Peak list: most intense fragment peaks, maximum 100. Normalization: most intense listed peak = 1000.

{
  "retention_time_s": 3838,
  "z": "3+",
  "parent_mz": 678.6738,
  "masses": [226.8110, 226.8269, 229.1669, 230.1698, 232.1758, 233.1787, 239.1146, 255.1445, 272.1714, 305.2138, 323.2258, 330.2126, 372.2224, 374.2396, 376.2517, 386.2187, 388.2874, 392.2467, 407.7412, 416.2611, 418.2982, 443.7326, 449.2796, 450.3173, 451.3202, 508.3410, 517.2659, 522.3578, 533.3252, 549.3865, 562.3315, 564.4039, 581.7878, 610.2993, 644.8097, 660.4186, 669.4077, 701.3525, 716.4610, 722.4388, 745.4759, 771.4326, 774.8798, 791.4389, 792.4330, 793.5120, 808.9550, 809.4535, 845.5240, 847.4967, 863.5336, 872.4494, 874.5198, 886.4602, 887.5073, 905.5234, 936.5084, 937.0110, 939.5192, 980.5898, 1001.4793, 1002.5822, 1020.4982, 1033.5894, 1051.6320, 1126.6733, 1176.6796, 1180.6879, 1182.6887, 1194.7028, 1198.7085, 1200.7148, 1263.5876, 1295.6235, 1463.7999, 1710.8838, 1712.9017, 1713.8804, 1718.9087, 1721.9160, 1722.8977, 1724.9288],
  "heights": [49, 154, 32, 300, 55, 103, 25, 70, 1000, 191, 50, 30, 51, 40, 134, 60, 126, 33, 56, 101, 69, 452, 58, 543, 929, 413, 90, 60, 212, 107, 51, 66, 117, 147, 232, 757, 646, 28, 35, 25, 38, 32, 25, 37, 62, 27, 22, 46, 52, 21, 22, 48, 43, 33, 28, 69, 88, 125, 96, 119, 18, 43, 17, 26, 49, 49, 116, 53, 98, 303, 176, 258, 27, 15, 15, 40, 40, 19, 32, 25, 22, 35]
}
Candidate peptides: {"(+304.21)-IDTHDFEGSIEVDPR": "confident"}
Chemical formula: C82[13C]7H137N21[15N]2O31
Precursor mass error: -1.5 ppm
Explained intensity: 28%
Bonds covered: 9 of 14
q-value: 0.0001
Taxon: Bdellovibrio bacteriovorus
Observed mass: 2033.000 Da
Order taken from the database: T3-H4, S9-E11, V12-D13, P14-R15
Marked peaks: [(255.1445, "y(2)-NH3+"), (272.1714, "y(2)+"), (305.2138, "tag ion"), (386.2187, "b(4)++"), (418.2982, "b(1)+"), (443.7326, "b(5)++"), (517.2659, "b(6)++"), (533.3252, "b(2)+"), (581.7878, "b(7)++"), (610.2993, "b(8)++"), (644.8097, "b(9)-H2O++"), (701.3525, "b(10)-H2O++"), (771.4326, "b(4)+"), (774.8798, "b(11)++"), (872.4494, "y(8)+"), (886.4602, "b(5)+"), (1001.4793, "y(9)+"), (1263.5876, "y(11)+")]

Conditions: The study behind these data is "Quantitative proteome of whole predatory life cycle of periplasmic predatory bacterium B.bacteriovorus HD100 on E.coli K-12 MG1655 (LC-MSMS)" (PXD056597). Taxonomy: Bdellovibrio bacteriovorus HD100. Recorded for this sample: strain: HD100 and K-12 MG1655; material: cell pellet; genotype: wild type; medium: Ca/HEPES buffer. For digestion, trypsin was used. Instrument of acquisition: Orbitrap Fusion Lumos.